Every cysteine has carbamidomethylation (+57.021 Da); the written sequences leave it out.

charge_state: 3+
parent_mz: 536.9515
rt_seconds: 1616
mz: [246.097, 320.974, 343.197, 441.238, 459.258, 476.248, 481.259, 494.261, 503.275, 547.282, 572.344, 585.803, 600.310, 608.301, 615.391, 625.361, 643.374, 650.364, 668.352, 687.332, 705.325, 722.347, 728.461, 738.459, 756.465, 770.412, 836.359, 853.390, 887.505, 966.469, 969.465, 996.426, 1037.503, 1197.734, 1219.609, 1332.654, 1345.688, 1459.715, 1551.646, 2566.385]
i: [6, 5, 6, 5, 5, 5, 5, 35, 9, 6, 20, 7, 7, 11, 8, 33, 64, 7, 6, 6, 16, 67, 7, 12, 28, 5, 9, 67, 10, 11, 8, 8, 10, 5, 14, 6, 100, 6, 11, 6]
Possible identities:
- AKTASLAIMNNPSYK | 99%
Modified residues: none | Molecular formula: C70H117N19O22S | Calculated mass: 1607.8341 Da | Precursor error: -0.9 ppm | Matched intensity: 65% | Backbone bonds with an ion: 7 of 14
Fragment ions:
494.261	y4
608.301	y5 +N
722.347	y6 +N
853.390	y7 +M
966.469	y8 +I
1037.503	y9 +A
459.258	b5
572.344	b6 +L
643.374	b7 +A
756.465	b8 +I
887.505	b9 +M
476.248	y4-H2O
705.325	y6-NH3
836.359	y7-NH3
1219.609	y11-H2O
441.238	b5-H2O
625.361	b7-H2O
738.459	b8-H2O
343.197	int(ASLA)

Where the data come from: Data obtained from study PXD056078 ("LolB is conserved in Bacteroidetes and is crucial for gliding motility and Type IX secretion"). This one is from Flavobacterium johnsoniae. The protein sample was treated with trypsin for digestion. The measurements were made on timsTOF Pro.